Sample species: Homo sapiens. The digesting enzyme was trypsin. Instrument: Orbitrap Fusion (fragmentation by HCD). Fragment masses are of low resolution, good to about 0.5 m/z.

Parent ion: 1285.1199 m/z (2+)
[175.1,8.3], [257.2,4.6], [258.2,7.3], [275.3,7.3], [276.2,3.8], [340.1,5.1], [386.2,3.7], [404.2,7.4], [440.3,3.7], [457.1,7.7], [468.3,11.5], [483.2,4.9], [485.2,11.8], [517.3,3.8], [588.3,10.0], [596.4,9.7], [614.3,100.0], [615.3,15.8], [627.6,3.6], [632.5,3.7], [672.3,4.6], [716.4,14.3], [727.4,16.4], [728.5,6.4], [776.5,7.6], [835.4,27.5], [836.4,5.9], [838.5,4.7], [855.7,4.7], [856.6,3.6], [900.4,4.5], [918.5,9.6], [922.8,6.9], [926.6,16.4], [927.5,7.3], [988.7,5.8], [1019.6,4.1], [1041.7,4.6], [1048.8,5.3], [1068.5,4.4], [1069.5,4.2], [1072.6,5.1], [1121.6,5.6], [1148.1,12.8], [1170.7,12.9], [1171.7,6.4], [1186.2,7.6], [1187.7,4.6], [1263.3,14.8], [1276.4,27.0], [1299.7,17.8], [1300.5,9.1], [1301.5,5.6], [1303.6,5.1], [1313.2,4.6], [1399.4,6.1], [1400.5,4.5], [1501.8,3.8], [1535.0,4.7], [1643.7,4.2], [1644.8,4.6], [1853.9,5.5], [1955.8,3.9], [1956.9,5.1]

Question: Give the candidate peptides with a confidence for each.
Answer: {"TPEEMKHSQSMIEDAQLPLEQK": "99%"}

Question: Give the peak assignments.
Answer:
257.2	y2-H2O
258.2	y2-NH3
275.3	y2
386.2	y3-H2O
404.2	y3
457.1	b4
517.3	y4
588.3	b5
596.4	y5-H2O
614.3	y5
615.3	y5 13C
716.4	b6
727.4	y6
728.5	y6 13C
835.4	b7-H2O
838.5	y7-NH3
918.5	y16-H2O 2+
926.6	y8
1041.7	y9
1068.5	b9
1121.6	y19 2+
1148.1	b20 2+
1170.7	y10
1171.7	y10 13C
1186.2	y20 2+
1276.4	p-H2O 2+
1501.8	y13
1643.7	b14
1644.8	b14 13C
1853.9	y16
1955.8	b17
1956.9	b17 13C

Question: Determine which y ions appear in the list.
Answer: y2, y3, y4, y5, y6, y8, y9, y10, y13, y16, y19 and y20.

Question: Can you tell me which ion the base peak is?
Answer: m/z 614.3 is labelled y5, which refers to the last 5 residues (PLEQK), charge 1+.

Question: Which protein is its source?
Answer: Ras GTPase-activating-like protein IQGAP2 (IQGAP2, Q13576), residues 1349 to 1370.